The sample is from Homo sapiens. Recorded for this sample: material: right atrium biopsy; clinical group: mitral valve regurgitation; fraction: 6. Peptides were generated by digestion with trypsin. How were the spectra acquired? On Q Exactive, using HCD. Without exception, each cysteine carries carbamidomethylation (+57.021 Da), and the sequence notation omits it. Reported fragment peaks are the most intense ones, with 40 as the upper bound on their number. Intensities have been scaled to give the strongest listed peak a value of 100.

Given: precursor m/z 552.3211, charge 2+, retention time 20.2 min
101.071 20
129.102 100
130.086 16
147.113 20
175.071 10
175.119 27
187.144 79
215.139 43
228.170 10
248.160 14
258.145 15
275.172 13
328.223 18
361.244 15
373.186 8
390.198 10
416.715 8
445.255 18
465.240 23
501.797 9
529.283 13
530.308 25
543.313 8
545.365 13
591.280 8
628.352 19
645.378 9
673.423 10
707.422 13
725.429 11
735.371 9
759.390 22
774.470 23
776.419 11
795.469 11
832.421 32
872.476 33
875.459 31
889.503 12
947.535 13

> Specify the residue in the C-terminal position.
Arginine, symbol R.

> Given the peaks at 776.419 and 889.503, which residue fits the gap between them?
The spacing comes out at 113.084. That corresponds to leucine or isoleucine (L/I), residue mass 113.084.

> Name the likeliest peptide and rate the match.
TILMVTNRR
Conf.: confident
Alternatives: none close

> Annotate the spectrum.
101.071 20 ?
129.102 100 ?
130.086 16 ?
147.113 20 ?
175.071 10 ?
175.119 27 y1
187.144 79 a2
215.139 43 b2
228.170 10 ?
248.160 14 ?
258.145 15 ?
275.172 13 ?
328.223 18 b3
361.244 15 ?
373.186 8 ?
390.198 10 ?
416.715 8 ?
445.255 18 ?
465.240 23 ?
501.797 9 y8 2+
529.283 13 y4-NH3
530.308 25 ?
543.313 8 precursor-H2O 2+
545.365 13 ?
591.280 8 ?
628.352 19 y5-NH3
645.378 9 y5
673.423 10 ?
707.422 13 ?
725.429 11 ?
735.371 9 ?
759.390 22 y6-NH3
774.470 23 ?
776.419 11 y6
795.469 11 ?
832.421 32 ?
872.476 33 y7-NH3
875.459 31 ?
889.503 12 y7
947.535 13 ?

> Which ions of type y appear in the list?
y1, y5, y6, y7 and y8.

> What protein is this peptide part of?
Intermembrane lipid transfer protein VPS13C (VPS13C, Q709C8), residues 3644 to 3652.

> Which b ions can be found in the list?
b2 and b3.